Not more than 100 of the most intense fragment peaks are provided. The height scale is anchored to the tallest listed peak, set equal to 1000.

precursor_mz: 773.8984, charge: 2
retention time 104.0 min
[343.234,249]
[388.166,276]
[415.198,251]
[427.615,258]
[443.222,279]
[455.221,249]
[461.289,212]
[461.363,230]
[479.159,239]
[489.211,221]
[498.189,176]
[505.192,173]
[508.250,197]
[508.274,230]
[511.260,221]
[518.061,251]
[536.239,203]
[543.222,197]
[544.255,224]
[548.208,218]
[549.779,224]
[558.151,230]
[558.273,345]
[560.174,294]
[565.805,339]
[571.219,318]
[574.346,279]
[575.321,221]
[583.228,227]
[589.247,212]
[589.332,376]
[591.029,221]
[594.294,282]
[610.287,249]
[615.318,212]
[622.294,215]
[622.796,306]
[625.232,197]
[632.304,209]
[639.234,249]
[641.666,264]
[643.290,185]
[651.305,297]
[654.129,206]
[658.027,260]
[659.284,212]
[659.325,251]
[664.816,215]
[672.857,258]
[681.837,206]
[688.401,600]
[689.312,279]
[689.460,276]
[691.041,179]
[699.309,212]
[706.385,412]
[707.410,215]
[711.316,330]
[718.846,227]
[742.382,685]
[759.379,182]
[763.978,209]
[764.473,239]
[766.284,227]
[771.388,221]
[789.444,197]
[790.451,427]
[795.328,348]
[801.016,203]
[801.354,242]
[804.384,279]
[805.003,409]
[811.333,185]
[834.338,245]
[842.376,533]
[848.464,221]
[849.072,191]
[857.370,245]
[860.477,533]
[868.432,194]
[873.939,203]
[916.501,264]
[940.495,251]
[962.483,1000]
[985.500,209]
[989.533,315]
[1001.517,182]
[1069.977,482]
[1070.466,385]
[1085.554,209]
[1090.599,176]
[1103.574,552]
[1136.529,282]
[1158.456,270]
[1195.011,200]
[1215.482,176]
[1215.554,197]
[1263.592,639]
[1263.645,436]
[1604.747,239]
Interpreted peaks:
| m/z | ion |
|---|---|
| 558.27 | b5 |
| 589.33 | y6 |
| 632.30 | y12^2+ |
| 681.84 | y13^2+ |
| 688.40 | y7 |
| 789.44 | y8 |
| 842.38 | b8-17 |
| 860.48 | y9 |
| 989.53 | y10 |
| 1085.55 | y11-18 |
| 1103.57 | y11 |
| 1263.59 | y12 |
Suggested sequence: LAVC(+57.02)NEATVQVSGAK, near certain
Modified residues: carbamidomethylation on C4; Formula: C64H111N19O23S; Explained intensity: 17%; Order taken from the database: L1-A2, Q10-K15

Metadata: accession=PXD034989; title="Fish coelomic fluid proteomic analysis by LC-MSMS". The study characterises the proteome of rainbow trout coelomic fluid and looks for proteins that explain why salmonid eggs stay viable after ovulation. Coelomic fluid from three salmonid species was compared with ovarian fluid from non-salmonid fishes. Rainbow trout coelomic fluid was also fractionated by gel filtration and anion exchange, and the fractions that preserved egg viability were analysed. The digesting enzyme was trypsin. The instrument used was timsTOF Pro.